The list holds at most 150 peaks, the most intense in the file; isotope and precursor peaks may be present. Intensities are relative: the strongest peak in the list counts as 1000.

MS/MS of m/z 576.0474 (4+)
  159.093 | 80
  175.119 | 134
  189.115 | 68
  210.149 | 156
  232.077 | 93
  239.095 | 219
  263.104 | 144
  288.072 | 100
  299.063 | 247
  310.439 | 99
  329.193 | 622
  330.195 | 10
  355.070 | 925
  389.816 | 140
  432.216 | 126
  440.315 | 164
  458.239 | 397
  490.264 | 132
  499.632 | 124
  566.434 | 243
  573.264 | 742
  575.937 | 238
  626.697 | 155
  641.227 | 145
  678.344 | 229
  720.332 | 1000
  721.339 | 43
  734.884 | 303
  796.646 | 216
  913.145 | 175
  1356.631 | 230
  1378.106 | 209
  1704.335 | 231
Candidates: {"VKGYIWGHDLGELLFDEPGR": "90%"}
Intensity explained: 47%
Cleavages seen: 7 of 19
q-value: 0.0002
Source protein: Protein N-terminal and lysine N-methyltransferase EFM7 (EFM7, Q5A013)
Taxon: Candida albicans
Precursor neutral mass: 2300.160 Da
Ions assigned: 159.093: Imm-W, 175.119: y1, 263.104: int FD, 329.193: y3, 330.195: y3 iso1, 458.239: y4, 490.264: b13^3+, 573.264: y5, 678.344: b12^2+, 720.332: y6, 721.339: y6 iso1, 734.884: b13^2+

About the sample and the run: The sample was sourced from Candida albicans. The study develops mass spectrometry and bioinformatics pipelines to detect low-level amino acid misincorporation across the Candida albicans proteome. It compares a wild-type strain with an engineered strain that misincorporates leucine at high levels at CUG codons. Each lysate was split into 8 gel fractions, and the fractions were reinjected using exclusion lists. Conditions of this sample: strain: T0; genotype: wild type; material: cells; medium: YPD; time: exponential phase (OD 1.0-1.5). Cleavage enzyme: trypsin. Which instrument? Q Exactive.